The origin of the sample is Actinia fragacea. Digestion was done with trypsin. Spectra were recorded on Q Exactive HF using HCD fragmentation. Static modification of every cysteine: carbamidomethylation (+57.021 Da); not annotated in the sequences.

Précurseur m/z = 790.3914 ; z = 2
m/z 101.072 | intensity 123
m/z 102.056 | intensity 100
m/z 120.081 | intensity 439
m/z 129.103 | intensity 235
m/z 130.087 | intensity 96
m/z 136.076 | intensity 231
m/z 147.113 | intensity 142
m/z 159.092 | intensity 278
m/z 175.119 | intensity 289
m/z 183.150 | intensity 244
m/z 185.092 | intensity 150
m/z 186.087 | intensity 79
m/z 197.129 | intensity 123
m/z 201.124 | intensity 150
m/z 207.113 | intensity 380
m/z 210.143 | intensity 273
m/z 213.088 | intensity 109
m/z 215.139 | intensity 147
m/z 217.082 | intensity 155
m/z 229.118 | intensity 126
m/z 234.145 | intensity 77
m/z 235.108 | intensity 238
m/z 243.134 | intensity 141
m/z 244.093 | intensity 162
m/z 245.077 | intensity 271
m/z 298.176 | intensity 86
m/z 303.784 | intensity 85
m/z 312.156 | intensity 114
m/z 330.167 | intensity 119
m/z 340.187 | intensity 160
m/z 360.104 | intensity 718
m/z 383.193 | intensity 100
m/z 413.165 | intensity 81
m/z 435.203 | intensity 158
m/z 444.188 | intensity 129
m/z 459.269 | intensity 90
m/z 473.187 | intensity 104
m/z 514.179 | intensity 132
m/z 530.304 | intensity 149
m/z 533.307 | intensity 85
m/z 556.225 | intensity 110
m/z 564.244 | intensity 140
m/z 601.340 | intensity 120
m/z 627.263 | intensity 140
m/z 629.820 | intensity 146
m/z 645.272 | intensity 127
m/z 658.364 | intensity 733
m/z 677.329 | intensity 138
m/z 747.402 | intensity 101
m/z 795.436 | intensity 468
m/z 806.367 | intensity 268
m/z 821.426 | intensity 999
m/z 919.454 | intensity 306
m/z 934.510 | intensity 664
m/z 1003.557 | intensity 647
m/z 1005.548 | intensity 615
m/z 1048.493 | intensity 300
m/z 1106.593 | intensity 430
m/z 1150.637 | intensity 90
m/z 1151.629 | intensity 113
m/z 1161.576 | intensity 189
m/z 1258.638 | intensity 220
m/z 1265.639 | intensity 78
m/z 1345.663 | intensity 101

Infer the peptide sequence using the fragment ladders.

Precursor record: m/z 790.3914 | charge 2+ | neutral mass 1578.768 Da.

y ions in order from the C-terminus, measured from water plus a proton (19.018):
y1 147.113: +128.095 = K
y3 435.203: +288.090 = possibly C(+57.02) + Q (order not shown)
y4 564.244: +129.041 = E
y5 677.329: +113.085 = L/I
y6 806.367: +129.038 = E
y7 919.454: +113.087 = L/I
y8 1048.493: +129.039 = E
y9 1161.576: +113.083 = L/I
y10 1258.638: +97.062 = P
y11 1345.663: +87.025 = S
MH+ exceeds the last y ion by 234.11, corresponding to possibly A + Y, or F + S, or H + P (order not shown)

What the steps support is <234.11>SPLELELE<288.090>K; they leave the rest open. L = Leu or Ile.

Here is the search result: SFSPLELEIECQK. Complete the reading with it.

The gap of 234.11 is SF, calculated 234.100.
The gap of 288.090 is C(+57.02)Q, calculated 288.089.
The peptide's calculated mass is 1578.760 Da.

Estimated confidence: 99%
Peaks accounted for:
mz,ion
147.11,y1
435.20,y3
564.24,y4
677.33,y5
806.37,y6
919.45,y7
1048.49,y8
1161.58,y9
1258.64,y10
629.82,y10^2
1345.66,y11
235.11,b2
129.10,y1-H2O
130.09,y1-NH3
207.11,a2
298.18,int(SPL)
340.19,int(PLE)
101.07,Imm-Q
102.06,Imm-E
120.08,Imm-F
Likely co-fragmented peptide: DEDLTALYGAAQGVR (2+, m/z 789.89): y1 175.12, b2 245.08, b3 360.10, y4 459.27, b4 473.19, y5 530.30, y6 601.34, b6 645.27, y7 658.36, y8 821.43, y9 934.51, y10 1005.55, y11 1106.59